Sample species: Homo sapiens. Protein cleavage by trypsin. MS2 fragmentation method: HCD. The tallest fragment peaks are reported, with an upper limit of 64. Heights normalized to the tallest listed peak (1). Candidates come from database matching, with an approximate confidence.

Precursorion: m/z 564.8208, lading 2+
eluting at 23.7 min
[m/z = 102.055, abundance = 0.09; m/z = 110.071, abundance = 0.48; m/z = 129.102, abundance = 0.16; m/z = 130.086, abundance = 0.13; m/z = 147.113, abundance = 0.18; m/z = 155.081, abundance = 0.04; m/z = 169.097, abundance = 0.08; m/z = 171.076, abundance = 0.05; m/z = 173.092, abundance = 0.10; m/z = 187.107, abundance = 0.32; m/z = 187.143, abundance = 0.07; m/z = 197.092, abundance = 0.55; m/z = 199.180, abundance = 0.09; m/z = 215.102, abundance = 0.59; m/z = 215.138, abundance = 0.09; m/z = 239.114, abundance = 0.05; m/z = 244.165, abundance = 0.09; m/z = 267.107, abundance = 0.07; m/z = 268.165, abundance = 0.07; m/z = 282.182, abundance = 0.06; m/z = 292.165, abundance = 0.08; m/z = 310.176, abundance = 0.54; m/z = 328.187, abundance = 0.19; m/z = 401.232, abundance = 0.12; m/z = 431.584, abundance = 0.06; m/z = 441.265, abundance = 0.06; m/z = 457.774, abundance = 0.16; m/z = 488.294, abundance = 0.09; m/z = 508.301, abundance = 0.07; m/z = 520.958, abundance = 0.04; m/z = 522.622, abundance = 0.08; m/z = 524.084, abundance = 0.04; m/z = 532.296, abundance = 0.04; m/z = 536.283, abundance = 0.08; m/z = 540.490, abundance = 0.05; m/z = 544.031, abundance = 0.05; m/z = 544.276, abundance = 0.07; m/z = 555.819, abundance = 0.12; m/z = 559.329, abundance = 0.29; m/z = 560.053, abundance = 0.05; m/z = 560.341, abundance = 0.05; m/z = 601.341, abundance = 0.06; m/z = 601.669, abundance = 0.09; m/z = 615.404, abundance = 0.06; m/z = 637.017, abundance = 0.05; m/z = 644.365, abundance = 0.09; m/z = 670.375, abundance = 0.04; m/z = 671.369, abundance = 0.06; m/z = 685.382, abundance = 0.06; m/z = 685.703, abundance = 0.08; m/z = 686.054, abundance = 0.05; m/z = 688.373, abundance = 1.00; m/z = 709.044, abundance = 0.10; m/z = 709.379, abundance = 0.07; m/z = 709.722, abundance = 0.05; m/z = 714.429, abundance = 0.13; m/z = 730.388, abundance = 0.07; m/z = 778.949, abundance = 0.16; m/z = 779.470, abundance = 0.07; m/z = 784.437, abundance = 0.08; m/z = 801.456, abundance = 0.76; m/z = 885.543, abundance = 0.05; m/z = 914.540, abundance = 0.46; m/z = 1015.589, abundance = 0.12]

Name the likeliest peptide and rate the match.
[+42.0106]-ATLIEANRAK (prob. 99%)

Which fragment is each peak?
Imm-E at 102.055, y1-H2O at 129.102, y1-NH3 at 130.086, y1 at 147.113, a2 at 187.107, internal-TL-CO at 187.143, b2-H2O at 197.092, b2 at 215.102, internal-TL at 215.138, b3-H2O at 310.176, b3 at 328.187, y7++ at 401.232, b4 at 441.265, y8++ at 457.774, y4 at 488.294, y9++ at 508.301, prec-H2O++ at 555.819, y5 at 559.329, y6 at 688.373, y7-NH3 at 784.437, y7 at 801.456, y8 at 914.540, y9 at 1015.589

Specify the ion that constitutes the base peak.
You are looking at y6 at m/z 688.373, which corresponds to the last 6 residues (EANRAK), charge 1+.

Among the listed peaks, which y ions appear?
y1, y4, y5, y6, y7, y8 and y9.

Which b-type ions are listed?
b2, b3 and b4.

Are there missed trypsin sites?
After R8; 1 in total.